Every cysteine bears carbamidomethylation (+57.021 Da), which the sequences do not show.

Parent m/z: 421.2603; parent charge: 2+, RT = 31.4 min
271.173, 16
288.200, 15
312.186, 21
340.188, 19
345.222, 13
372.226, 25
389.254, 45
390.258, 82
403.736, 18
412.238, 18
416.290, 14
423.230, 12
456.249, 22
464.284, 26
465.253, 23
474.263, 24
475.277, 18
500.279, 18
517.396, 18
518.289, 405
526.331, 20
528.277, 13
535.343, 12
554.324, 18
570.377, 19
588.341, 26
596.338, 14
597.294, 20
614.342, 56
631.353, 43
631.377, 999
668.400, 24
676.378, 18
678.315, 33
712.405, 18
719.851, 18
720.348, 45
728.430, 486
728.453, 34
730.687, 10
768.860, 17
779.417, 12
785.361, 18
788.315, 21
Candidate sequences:
- LPLETLR | leaning
- LPIETLR | doubtful
Observed mass: 840.506 Da
Peaks accounted for under the best match: 271.173 -> y(2)-NH3; 288.200 -> y(2); 340.188 -> internal-PLE; 372.226 -> y(3)-NH3; 389.254 -> y(3); 500.279 -> y(4)-H2O; 518.289 -> y(4); 554.324 -> b(5); 614.342 -> y(5)-NH3; 631.377 -> y(5); 728.430 -> y(6)

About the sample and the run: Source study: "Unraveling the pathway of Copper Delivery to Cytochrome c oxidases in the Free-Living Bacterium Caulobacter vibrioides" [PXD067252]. The sample comes from Caulobacter vibrioides NA1000. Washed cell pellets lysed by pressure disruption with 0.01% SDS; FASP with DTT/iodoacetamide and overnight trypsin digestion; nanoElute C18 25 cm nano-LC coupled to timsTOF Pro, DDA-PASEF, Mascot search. Recorded for this sample: strain: NA1000; material: whole cells. Protease used: trypsin. Acquisition instrument: timsTOF Pro.